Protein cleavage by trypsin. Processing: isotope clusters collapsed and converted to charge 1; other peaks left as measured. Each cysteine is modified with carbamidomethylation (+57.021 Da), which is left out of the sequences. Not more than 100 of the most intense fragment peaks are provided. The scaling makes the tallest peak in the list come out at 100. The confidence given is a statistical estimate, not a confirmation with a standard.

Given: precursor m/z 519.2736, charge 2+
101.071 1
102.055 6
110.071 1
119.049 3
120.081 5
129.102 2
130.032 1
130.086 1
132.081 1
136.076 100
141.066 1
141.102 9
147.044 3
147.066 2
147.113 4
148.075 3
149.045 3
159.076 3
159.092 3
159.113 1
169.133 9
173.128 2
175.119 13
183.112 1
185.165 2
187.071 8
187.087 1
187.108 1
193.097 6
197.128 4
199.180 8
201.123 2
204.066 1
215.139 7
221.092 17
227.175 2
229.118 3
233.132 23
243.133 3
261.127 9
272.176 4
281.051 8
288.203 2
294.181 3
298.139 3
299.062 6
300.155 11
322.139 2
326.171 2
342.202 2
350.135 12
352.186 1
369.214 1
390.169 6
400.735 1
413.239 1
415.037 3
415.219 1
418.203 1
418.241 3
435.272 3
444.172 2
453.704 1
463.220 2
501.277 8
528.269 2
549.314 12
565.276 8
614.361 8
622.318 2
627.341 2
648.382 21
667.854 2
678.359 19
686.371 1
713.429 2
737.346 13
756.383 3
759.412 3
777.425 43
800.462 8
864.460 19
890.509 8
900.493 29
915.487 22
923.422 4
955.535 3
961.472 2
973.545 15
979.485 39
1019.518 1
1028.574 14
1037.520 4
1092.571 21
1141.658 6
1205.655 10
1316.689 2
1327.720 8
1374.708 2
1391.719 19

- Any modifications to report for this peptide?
  Yes, this peptide has oxidation on M1.

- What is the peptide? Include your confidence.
  M(ox)LEVNFLR (0.99)

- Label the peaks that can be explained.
  102.055 = imm E, 120.081 = imm F, 175.119 = y(1), 197.128 = b(2)-CH4SO, 233.132 = a(2), 261.127 = b(2), 288.203 = y(2), 326.171 = b(3)-CH4SO, 342.202 = int(LEV), 390.169 = b(3), 418.241 = y(3)-NH3, 435.272 = y(3), 549.314 = y(4), 648.382 = y(5), 759.412 = y(6)-H2O, 777.425 = y(6), 890.509 = y(7)

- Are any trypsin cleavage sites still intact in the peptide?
  No.